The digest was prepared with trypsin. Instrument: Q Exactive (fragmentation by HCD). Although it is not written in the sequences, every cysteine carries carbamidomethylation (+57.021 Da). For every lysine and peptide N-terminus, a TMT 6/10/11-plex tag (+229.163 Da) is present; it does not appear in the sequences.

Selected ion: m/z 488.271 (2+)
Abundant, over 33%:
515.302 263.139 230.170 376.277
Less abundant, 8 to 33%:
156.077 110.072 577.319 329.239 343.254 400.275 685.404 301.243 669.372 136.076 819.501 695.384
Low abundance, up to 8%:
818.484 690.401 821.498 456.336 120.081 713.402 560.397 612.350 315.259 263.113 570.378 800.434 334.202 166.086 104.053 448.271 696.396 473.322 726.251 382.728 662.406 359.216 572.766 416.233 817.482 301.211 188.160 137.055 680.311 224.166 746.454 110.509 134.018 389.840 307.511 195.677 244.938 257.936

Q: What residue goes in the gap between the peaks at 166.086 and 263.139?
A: Gap: 97.053 | Match: proline (P) | Residue mass: 97.053

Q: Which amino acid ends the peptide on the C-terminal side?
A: Phenylalanine, written F.

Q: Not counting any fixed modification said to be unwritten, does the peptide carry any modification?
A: The answer is no.

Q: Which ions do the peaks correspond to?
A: y1 +F 166.086, y2 +P 263.139, b1 +V 329.239, b2 +A 400.275, b3 +D 515.302, b4 +P 612.350, b5 +T 713.402, b5-H2O 695.384, a1 301.243, a5 685.404, imm(F) 120.081, intact tag 230.170

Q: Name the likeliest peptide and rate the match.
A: VADPTPF (98%)

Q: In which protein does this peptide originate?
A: Carbonyl reductase [NADPH] 1 (CBR1, P16152), residues 97 to 103.

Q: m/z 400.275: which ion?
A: The peak at m/z 400.275 is assigned to b2, which represents the first 2 residues (VA), charge 1+.